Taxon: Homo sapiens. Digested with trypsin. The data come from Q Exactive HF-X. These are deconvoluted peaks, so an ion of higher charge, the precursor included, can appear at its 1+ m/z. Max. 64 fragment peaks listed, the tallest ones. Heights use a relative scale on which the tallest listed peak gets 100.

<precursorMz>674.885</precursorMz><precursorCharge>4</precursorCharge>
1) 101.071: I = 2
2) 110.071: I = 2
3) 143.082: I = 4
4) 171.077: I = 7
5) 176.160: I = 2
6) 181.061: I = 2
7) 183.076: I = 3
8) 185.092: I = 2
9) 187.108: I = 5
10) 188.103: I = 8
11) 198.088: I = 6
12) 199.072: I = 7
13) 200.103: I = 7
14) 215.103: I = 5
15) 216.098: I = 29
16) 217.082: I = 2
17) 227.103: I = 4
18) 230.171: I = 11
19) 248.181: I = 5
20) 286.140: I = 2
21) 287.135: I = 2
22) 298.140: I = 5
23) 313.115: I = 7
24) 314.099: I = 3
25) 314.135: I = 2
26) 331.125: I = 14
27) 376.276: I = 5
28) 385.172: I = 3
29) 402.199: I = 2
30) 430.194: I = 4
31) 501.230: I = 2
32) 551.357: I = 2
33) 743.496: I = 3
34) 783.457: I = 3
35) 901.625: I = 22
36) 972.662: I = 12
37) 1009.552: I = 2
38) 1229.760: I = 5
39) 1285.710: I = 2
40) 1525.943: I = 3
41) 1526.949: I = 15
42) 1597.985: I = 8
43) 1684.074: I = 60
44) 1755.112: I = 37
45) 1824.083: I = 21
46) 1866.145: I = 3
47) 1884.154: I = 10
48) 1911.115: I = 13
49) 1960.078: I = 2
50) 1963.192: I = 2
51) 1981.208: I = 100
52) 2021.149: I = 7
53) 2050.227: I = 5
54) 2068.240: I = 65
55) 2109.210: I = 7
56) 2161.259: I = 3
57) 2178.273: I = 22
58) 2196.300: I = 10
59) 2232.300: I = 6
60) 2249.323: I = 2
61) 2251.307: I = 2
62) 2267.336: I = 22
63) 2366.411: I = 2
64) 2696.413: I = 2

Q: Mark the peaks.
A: 376.276 = y1 +K(tmt), 901.625 = y4 +PAK(tmt), 972.662 = y5 +A, 551.357 = y6 2+ +E, 1229.760 = y7 +Q, 1684.074 = y9 +PK(tmt), 1755.112 = y10 +A, 1884.154 = y11 +E, 1981.208 = y12 +P, 2068.240 = y13 +S, 2196.300 = y14 +Q, 2267.336 = y15 +A, 2366.411 = y16 +V, 216.098 = b2 +NT, 331.125 = b3 +D, 430.194 = b4 +V, 501.230 = b5 +A, 1866.145 = y11-H2O, 1963.192 = y12-H2O, 2050.227 = y13-H2O, 2178.273 = y14-H2O, 2249.323 = y15-H2O, 198.088 = b2-H2O, 199.072 = b2-NH3, 313.115 = b3-H2O, 314.099 = b3-NH3, 188.103 = a2, 402.199 = a4, 185.092 = int(SP), 187.108 = int(DV-CO), 200.103 = int(AQ), 215.103 = int(DV), 217.082 = int(TD), 227.103 = int(PE), 286.140 = int(DVA), 287.135 = int(AQS), 298.140 = int(PEA), 314.135 = int(SPE), 385.172 = int(SPEA), 783.457 = int(PK(tmt)QEA), 101.071 = immonium Q, 230.171 = tag ion

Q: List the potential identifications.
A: NTDVAQSPEAPK(tmt)QEAPAK(tmt)K(tmt) (prob. 99%)

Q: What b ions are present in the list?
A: b2, b3, b4 and b5.